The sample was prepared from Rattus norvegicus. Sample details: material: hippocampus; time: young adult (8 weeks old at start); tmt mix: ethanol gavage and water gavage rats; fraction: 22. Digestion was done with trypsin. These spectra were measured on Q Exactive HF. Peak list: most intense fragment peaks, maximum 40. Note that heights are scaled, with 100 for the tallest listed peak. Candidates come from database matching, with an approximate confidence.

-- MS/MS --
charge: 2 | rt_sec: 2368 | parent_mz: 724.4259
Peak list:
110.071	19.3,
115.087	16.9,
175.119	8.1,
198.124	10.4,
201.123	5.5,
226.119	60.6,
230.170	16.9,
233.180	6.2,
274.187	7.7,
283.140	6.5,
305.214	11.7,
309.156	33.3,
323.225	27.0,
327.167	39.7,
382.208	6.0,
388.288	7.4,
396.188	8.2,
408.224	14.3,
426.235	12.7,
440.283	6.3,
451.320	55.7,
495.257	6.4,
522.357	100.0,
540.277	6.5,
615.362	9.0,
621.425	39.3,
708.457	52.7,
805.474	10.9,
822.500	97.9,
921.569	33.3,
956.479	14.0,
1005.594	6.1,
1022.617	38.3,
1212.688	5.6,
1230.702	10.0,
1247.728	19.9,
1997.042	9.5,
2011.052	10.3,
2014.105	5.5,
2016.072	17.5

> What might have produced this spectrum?
1) LSPQTVNSVAK[+304.2071]	confident, 99%

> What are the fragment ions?
y1 (451.320), y2 (522.357), y3 (621.425), y4 (708.457), y5 (822.500), y6 (921.569), y7 (1022.617), y9 (1247.728), b2 (201.123), b4 (426.235), y5-NH3 (805.474), y7-NH3 (1005.594), y9-NH3 (1230.702), y9-H2O(2+) (615.362), b4-H2O (408.224), internal PQ-CO (198.124), internal PQ (226.119), internal PQT-H2O (309.156), internal PQT (327.167), internal PQTVN (540.277), tag ion (305.214)

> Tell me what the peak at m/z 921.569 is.
m/z 921.569 is due to y6, that is, the last 6 residues (VNSVAK), charge 1+.

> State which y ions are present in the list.
y1, y2, y3, y4, y5, y6, y7 and y9.

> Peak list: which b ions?
b2 and b4.